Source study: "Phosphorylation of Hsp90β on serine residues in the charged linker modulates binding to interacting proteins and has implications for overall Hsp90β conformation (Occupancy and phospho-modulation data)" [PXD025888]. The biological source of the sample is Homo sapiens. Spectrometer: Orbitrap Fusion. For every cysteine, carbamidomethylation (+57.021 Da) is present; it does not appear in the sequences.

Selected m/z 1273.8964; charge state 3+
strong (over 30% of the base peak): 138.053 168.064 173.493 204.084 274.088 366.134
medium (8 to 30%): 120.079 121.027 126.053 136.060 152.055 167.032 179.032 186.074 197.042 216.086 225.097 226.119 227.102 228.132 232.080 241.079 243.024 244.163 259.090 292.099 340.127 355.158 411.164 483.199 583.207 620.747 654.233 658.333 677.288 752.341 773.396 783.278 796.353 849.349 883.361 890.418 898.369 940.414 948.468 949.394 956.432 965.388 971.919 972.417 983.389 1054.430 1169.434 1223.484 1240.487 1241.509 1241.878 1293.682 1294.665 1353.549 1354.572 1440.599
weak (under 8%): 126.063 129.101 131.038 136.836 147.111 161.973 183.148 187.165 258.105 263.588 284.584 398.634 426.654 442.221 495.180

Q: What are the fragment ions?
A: y1 +K 147.111 | y2 +P 244.163 | y3 +S[Phospho] 411.164 | y6 +KQE 796.353 | b2 +HS 225.097 | b3 +D 340.127 | b5 +NE 583.207 | b5²⁺ 292.099 | b6 +A 654.233 | b7 +E 783.278 | b9 +SI 983.389 | b10 +A 1054.430 | b11 +D 1169.434 | b12 +A 1240.487 | b12²⁺ 620.747 | b13 +L 1353.549 | b13²⁺ 677.288 | b14 +S 1440.599 | b19²⁺ 971.919 | y1-H2O 129.101 | y4-H3PO4 442.221 | y8-H3PO4 956.432 | y15-H3PO4²⁺ 890.418 | b8-H2O²⁺ 426.654 | b9-H2O 965.388 | b9-H2O²⁺ 483.199 | b12-NH3 1223.484 | b17-H2O²⁺ 849.349 | internal-ADA 258.105 | immonium F 120.079 | b19²⁺ 13C 972.417 | b12 13C 1241.509 | b13 13C 1354.572

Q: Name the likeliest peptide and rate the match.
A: HSDNEAESIADALSSTSNILASEFFEEEKQES[Phospho]PK
Est. probability: 98%

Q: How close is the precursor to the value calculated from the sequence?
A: Compared with the calculated m/z (1273.8967), the error amounts to -0.3 ppm.